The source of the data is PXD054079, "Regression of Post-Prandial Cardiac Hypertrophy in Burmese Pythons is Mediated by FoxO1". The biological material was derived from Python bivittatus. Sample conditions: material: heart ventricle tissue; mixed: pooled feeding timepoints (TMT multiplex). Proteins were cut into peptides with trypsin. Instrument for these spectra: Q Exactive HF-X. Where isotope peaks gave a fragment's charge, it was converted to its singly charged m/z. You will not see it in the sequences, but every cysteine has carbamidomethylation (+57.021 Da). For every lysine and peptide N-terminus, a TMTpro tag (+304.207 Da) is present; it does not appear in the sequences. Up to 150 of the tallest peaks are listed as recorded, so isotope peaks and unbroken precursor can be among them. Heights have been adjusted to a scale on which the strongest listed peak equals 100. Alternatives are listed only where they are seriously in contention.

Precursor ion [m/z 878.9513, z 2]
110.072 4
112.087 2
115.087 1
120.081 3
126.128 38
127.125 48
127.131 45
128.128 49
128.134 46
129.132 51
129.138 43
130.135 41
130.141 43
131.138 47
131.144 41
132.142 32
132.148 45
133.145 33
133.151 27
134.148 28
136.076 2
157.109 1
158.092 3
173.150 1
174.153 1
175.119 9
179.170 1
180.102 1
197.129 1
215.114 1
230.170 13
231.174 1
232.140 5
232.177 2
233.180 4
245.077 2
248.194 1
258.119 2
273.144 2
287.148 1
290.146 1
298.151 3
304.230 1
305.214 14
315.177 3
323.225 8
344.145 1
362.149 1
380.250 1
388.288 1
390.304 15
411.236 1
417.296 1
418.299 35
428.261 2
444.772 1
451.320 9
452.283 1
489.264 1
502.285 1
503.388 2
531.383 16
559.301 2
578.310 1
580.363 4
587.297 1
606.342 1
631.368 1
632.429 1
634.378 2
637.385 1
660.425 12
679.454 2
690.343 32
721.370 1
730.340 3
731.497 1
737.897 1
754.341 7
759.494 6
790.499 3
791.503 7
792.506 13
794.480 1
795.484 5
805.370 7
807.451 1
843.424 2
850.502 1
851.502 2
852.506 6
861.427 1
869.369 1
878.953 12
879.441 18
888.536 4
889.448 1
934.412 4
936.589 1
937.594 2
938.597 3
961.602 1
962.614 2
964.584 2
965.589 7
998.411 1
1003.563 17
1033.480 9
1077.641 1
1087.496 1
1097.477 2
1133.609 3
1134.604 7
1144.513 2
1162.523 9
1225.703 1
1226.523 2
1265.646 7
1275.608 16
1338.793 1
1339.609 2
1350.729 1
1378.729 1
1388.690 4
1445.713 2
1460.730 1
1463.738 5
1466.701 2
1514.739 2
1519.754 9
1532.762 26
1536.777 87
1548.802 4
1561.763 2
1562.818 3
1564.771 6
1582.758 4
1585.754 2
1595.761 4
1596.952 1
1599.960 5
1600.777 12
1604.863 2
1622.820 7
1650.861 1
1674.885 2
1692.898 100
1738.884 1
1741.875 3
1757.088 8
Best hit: LIEVEDMMLM[Oxidation]GR
Reliability: 98%
Also possible: none found
Modifications: oxidation on M10; Calculated monoisotopic mass: 1755.8894 Da; Backbone bonds with an ion: 11 of 11; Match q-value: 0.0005; Taxon: Python bivittatus; Neutral mass: 1755.888 Da
Ions assigned:
ion	m/z
y1 +R	175.12
y2 +G	232.14
y6	754.34
y7 +D	869.37
y8 +E	998.41
y9 +V	1097.48
y10 +E	1226.52
y11 +I	1339.61
b1 +L	418.30
b2 +I	531.38
b3 +E	660.43
b4 +V	759.49
b5 +E	888.54
b6 +D	1003.56
b7 +M	1134.60
b8 +M	1265.65
b9 +L	1378.73
y1-H2O	157.11
y1-NH3	158.09
y2-NH3	215.11
y3-CH4SO	315.18
y3-NH3	362.15
y4-CH4SO	428.26
y5-CH4SO	559.30
y6-CH4SO	690.34
y7-CH4SO	805.37
y8-CH4SO	934.41
y9-CH4SO	1033.48
y10-CH4SO	1162.52
y11-CH4SO	1275.61
b11-H2O	1564.77
a1	390.30
a2	503.39
a3	632.43
a4	731.50
a9	1350.73
parent 2+	878.95
int VED	344.15
imm. R-NH3	112.09
whole tag	305.21
reporter ion	126.13
reporter ion	127.13
reporter ion	127.13
reporter ion	128.13
reporter ion	128.13
reporter ion	129.13
reporter ion	129.14
reporter ion	130.14
reporter ion	130.14
reporter ion	131.14
reporter ion	131.14
reporter ion	132.14
reporter ion	132.15
reporter ion	133.15
reporter ion	133.15
reporter ion	134.15